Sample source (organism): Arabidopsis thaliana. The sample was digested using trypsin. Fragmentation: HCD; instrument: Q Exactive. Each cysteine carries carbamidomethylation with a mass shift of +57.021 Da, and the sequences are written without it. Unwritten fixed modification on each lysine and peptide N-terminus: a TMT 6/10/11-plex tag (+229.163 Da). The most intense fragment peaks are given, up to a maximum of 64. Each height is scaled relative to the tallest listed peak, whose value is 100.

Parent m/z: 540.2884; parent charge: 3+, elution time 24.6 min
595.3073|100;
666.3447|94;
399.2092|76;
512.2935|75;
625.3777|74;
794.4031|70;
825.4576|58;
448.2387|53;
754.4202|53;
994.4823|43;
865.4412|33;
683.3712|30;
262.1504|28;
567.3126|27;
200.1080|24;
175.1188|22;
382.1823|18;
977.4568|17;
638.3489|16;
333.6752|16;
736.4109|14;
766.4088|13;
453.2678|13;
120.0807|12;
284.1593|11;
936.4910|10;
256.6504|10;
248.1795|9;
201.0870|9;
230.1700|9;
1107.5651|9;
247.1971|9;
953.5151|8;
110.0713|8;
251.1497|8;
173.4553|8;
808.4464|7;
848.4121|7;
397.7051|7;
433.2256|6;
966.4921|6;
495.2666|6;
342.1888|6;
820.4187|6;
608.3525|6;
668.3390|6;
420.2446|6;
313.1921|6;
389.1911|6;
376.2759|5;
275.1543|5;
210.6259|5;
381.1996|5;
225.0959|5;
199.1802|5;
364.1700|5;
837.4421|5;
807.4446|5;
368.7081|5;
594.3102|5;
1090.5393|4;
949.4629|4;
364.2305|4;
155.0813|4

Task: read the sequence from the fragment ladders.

Precursor at m/z 540.2884 and 3+, hence neutral mass 1617.843 Da.

y series from the C-terminal end, starting value H2O + H+ (19.018):
y1 175.1188: +156.1010 = R
y2 262.1504: +87.0316 = S
y3 399.2092: +137.0588 = H
y4 512.2935: +113.0843 = L/I
y5 625.3777: +113.0842 = L/I
y6 754.4202: +129.0425 = E
y7 825.4576: +71.0374 = A
y8 953.5151: +128.0575 = Q
Between the last y ion and the whole peptide (MH+): 665.34 = residues left unassigned

b series, read from the N-terminus, beginning at a proton (1.007):
b(n) 448.2387: +447.2314 = possibly A + M(+15.99), or M + S, after taking off the terminal +229.16 (order not shown)
b(n) 595.3073: +147.0686 = F
b(n) 666.3447: +71.0374 = A
b(n) 794.4031: +128.0584 = Q
b(n) 865.4412: +71.0381 = A
b(n) 994.4823: +129.0411 = E
b(n) 1107.5651: +113.0828 = L/I

These steps get as far as <gap 447.2314>FAQAELLHSR, leaving the gaps open. Leu and Ile weigh the same, so both are written L.

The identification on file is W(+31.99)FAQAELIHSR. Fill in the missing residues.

- (+229.16)-W(+31.99): calculated 447.232, observed 447.2314
Peptide mass: 1617.847 Da (calculated).

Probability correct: 90%
Identified fragments: [(175.1188, "y1"), (262.1504, "y2"), (399.2092, "y3"), (200.1080, "y3++"), (512.2935, "y4"), (256.6504, "y4++"), (625.3777, "y5"), (313.1921, "y5++"), (754.4202, "y6"), (825.4576, "y7"), (953.5151, "y8"), (342.1888, "y9+++"), (448.2387, "b1"), (595.3073, "b2"), (666.3447, "b3"), (794.4031, "b4"), (865.4412, "b5"), (994.4823, "b6"), (1107.5651, "b7"), (381.1996, "y3-H2O"), (382.1823, "y3-NH3"), (495.2666, "y4-NH3"), (608.3525, "y5-NH3"), (736.4109, "y6-H2O"), (368.7081, "y6-H2O++"), (807.4446, "y7-H2O"), (936.4910, "y8-NH3"), (848.4121, "b5-NH3"), (977.4568, "b6-NH3"), (1090.5393, "b7-NH3"), (420.2446, "a1"), (567.3126, "a2"), (638.3489, "a3"), (766.4088, "a4"), (837.4421, "a5"), (966.4921, "a6"), (201.0870, "AE internal"), (225.0959, "HS internal"), (251.1497, "IH internal"), (110.0713, "immonium H"), (120.0807, "immonium F"), (230.1700, "intact tag")]